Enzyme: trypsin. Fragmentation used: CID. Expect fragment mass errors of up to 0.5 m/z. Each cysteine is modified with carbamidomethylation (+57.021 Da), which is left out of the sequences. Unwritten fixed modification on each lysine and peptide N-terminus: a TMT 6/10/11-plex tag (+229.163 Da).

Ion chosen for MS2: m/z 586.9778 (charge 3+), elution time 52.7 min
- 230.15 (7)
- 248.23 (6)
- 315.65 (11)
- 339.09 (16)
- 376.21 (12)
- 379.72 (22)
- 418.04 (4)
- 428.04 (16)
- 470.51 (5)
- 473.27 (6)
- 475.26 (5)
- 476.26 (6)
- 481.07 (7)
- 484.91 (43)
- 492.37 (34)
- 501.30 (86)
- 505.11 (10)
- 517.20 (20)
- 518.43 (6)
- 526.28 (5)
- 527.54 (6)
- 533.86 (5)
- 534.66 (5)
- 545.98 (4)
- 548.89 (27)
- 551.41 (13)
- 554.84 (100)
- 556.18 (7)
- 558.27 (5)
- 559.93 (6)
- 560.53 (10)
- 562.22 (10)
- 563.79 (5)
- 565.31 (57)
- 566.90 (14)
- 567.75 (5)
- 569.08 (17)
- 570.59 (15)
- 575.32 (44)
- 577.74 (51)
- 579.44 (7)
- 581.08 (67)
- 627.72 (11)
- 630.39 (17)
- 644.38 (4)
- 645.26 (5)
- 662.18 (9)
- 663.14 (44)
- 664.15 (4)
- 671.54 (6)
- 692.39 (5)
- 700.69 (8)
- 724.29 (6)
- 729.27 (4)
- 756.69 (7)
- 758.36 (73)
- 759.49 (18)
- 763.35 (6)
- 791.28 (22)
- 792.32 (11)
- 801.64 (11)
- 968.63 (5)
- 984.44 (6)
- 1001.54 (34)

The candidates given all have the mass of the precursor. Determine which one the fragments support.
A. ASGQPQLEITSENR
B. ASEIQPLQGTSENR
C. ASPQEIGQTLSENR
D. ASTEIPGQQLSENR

(B)
Number of matched b and y ions: 3 for A, 11 for B, 3 for C and 2 for D.

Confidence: 99%
Marked peaks:
  315.65 b4++
  379.72 b5++
  418.04 y3
  484.91 b7++
  501.30 y9++
  505.11 y4
  517.20 b3
  548.89 b8++
  565.31 y10++
  577.74 b9++
  581.08 precursor-H2O+++
  627.72 b10++
  630.39 b4
  645.26 y6-H2O
  663.14 y6
  664.15 y6 iso1
  671.54 b11++
  758.36 b5
  759.49 b5 iso1
  791.28 y7
  792.32 y7 iso1
  968.63 b7
  1001.54 y9